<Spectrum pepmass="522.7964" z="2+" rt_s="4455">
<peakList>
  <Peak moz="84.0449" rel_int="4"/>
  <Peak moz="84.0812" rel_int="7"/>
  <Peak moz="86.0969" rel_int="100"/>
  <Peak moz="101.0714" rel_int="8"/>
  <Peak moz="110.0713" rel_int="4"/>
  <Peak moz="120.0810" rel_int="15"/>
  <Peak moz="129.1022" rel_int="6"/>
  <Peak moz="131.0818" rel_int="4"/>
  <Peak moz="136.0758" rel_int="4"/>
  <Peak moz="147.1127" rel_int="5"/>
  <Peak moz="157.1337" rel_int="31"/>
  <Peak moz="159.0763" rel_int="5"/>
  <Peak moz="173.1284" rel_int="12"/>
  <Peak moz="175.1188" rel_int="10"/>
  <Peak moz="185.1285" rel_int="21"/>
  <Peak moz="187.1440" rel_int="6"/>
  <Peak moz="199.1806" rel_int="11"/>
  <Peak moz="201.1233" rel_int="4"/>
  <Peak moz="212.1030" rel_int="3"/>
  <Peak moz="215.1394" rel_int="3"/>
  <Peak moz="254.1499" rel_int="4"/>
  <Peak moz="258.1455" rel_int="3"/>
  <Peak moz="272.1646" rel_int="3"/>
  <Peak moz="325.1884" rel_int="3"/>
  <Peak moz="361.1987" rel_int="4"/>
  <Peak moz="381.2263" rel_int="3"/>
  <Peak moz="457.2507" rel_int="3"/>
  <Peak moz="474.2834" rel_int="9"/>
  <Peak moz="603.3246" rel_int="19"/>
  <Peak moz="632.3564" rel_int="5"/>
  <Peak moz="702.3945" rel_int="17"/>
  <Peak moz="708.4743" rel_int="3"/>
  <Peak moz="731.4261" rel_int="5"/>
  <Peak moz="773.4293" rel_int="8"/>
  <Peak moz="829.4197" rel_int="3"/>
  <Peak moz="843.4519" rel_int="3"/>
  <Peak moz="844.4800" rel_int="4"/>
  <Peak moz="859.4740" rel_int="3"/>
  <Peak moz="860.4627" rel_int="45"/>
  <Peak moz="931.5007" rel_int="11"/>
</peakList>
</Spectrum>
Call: LASAVELWR (0.99)
PTMs: none
Mass error: +1.8 ppm
Cleavages seen: 8 of 8
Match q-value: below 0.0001
Neutral mass: 1043.578 Da
Peak annotations: 86.0969 -> imm L/I | 860.4627 -> y7 | 157.1337 -> a2 | 185.1285 -> b2 | 603.3246 -> y4 | 702.3945 -> y5 | 931.5007 -> y8 | 175.1188 -> y1 | 474.2834 -> y3 | 773.4293 -> y6 | 159.0763 -> internal AS | 84.0449 -> imm E-18 | 361.1987 -> y2 | 131.0818 -> internal AS-28 | 254.1499 -> b3-18 | 258.1455 -> internal SAV | 325.1884 -> b4-18

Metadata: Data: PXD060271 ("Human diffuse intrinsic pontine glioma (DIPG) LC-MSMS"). The sample is from Homo sapiens. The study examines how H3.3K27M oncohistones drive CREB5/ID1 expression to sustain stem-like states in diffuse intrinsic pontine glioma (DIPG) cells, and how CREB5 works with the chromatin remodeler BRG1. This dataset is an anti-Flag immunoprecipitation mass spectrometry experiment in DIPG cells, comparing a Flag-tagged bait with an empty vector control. Proteolysis was carried out with trypsin. Precursors were fragmented using HCD; instrument: Q Exactive HF.